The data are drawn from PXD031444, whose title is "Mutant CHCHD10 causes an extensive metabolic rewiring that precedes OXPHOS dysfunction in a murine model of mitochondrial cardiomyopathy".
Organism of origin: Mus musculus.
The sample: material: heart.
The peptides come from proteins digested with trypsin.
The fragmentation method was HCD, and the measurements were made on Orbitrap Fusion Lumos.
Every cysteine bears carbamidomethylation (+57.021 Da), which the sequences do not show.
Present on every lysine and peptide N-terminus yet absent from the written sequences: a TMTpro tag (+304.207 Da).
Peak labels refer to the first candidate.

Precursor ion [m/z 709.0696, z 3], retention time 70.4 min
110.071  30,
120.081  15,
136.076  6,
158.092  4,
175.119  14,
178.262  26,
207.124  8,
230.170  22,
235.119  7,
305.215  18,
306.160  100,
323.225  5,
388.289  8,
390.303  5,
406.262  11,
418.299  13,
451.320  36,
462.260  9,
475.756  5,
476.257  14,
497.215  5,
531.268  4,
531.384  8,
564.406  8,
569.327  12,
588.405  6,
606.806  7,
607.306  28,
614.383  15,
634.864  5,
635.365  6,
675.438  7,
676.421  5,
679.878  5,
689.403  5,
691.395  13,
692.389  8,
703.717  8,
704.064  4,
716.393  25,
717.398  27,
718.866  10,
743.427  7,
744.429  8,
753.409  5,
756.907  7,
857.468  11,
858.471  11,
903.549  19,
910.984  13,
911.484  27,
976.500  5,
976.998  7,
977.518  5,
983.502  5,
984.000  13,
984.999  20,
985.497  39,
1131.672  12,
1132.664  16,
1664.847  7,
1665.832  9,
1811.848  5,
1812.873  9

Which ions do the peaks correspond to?
451.320 y1; 614.383 y2; 743.427 y3; 857.468 y4; 418.299 b1; 531.384 b2; 588.405 b3; 675.438 b4; 903.549 b6; 634.864 b9²⁺; 390.303 a1; 110.071 imm(H); 136.076 imm(Y); 305.215 cleaved tag; 635.365 b9²⁺+i; 858.471 y4+i

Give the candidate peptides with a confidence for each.
LLGSLDIDHNQ[+0.9840]YK (good, 85%)

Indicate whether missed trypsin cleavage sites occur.
None present.

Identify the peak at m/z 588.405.
Identity of m/z 588.405: b3 - the first 3 residues (LLG), charge 1+.

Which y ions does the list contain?
y1, y2, y3 and y4.